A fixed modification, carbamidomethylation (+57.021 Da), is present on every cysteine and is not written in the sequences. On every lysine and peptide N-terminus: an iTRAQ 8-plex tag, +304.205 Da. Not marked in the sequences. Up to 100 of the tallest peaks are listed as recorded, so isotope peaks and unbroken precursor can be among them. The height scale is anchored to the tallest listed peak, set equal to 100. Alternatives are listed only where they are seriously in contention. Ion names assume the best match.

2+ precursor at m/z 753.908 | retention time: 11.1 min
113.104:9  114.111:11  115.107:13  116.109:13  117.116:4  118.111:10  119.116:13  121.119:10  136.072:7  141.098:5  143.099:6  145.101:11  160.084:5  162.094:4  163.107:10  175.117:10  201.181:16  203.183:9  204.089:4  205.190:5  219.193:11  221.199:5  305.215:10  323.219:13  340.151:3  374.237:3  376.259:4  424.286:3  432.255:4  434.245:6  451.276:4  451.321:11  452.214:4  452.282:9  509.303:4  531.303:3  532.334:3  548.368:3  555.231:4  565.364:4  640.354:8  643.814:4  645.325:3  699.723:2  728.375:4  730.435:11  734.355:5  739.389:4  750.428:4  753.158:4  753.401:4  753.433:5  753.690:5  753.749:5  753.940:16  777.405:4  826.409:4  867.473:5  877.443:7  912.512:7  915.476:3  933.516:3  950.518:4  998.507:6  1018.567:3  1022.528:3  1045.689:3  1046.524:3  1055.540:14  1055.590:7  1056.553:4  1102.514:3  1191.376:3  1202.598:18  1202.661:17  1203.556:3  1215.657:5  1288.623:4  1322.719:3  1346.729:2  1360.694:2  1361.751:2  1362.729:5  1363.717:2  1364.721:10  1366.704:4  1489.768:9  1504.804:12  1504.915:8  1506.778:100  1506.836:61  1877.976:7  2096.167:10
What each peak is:
reporter 113.104
reporter 114.111
reporter 115.107
reporter 116.109
reporter 117.116
reporter 118.111
reporter 119.116
reporter 121.119
y1 175.117
intact tag 305.215
a1 424.286
y4 432.255
y8++ 434.245
b1 452.282
b2 509.303
b3 640.354
y7 730.435
b4 777.405
y8 867.473
y9 998.507
y10 1055.540
y10 iso1 1056.553
Best match: FGMHAQVGTVR [probable, 90%]
Mods: only the fixed ones
Elemental formula: C59[13C]7H107N20[15N]O17S
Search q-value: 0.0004

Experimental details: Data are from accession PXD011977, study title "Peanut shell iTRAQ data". The sample comes from Arachis hypogaea. Recorded for this sample: run type: fraction series; material: shell; extract: high-pH reversed-phase peptide fraction; itraq channels: mixed treatment conditions. Digestion was done with trypsin. Measurements were performed with TripleTOF 5600 as the instrument.